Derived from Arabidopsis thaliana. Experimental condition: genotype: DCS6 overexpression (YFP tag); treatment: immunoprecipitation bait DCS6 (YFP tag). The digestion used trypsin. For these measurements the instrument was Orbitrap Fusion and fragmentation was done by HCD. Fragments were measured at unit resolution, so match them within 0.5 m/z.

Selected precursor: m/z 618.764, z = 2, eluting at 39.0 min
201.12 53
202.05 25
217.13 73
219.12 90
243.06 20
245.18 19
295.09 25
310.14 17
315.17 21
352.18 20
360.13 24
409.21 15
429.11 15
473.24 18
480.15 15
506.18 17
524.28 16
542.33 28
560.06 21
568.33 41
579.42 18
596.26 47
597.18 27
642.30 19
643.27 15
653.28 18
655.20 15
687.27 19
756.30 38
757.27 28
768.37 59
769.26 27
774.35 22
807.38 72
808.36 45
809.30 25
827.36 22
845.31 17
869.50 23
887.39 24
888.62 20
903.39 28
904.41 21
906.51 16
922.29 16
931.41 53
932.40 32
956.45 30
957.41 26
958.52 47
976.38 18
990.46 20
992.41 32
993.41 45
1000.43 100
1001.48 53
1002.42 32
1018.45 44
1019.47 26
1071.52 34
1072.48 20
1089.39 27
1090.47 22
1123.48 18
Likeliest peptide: LMDVHGDYSAE
Match probability: 99%
Lower-ranked matches: none close
Mods: none; Bond coverage: 9 of 10; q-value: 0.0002; Order not shown by the fragments: V4-H5
Interpreted peaks: y2-H2O 201.12 | a2 217.13 | y2 219.12 | b2 245.18 | b3 360.13 | b5 596.26 | b6 653.28 | b7 768.37 | b7 isotope 769.26 | a8 903.39 | b8 931.41 | b8 isotope 932.40 | a9 990.46 | y9 992.41 | b9-H2O 1000.43 | b9-H2O isotope 1001.48 | b9 1018.45 | b9 isotope 1019.47 | b10 1089.39 | b10 isotope 1090.47 | y10 1123.48